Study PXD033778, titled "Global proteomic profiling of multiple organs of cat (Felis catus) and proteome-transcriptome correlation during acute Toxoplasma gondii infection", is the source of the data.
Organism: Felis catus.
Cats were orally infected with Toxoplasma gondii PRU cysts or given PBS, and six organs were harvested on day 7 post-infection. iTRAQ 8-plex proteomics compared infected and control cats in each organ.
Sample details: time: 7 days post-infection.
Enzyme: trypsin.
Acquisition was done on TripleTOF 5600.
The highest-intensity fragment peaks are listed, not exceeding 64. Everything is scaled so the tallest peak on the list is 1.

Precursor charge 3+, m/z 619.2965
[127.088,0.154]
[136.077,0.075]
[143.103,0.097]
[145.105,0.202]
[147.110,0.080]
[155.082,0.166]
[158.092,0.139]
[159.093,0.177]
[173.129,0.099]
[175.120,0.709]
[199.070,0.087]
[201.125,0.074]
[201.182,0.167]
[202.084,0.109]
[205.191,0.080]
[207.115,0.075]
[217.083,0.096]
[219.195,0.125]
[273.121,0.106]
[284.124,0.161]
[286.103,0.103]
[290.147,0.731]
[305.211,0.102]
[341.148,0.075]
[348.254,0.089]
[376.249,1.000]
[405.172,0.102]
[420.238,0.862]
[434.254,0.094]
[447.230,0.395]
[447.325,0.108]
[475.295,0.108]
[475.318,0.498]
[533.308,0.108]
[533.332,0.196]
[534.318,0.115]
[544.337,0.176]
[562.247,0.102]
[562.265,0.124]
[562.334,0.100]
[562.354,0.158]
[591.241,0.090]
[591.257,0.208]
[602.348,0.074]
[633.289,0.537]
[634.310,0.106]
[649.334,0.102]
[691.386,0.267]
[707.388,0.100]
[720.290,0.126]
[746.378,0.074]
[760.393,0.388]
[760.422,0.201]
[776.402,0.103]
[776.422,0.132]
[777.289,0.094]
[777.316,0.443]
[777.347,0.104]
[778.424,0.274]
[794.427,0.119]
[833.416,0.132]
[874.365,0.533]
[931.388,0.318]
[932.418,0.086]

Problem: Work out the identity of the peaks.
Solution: y1 at 175.120, y2 at 290.147, y3 at 405.172, y4 at 591.257, y5 at 720.290, y6 at 777.316, y7 at 874.365, y8 at 931.388, b1 at 376.249, b2 at 475.318, b3 at 562.354, b4 at 691.386, b5 at 778.424, y1-NH3 at 158.092, y2-NH3 at 273.121, b3-H2O at 544.337, b5-H2O at 760.422, a1 at 348.254, a2 at 447.325, internal GP-CO at 127.088, internal GP at 155.082, internal SE-H2O at 199.070, internal SE at 217.083, internal PGE at 284.124, imm(W) at 159.093, whole tag at 305.211

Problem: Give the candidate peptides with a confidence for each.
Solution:
1) [iTRAQ8plex]-AVSESFGPGEWDDR	very high

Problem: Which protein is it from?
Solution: Transmembrane BAX inhibitor motif containing 1 (TMBIM1, A0ABI7Z187), residues 102 to 115.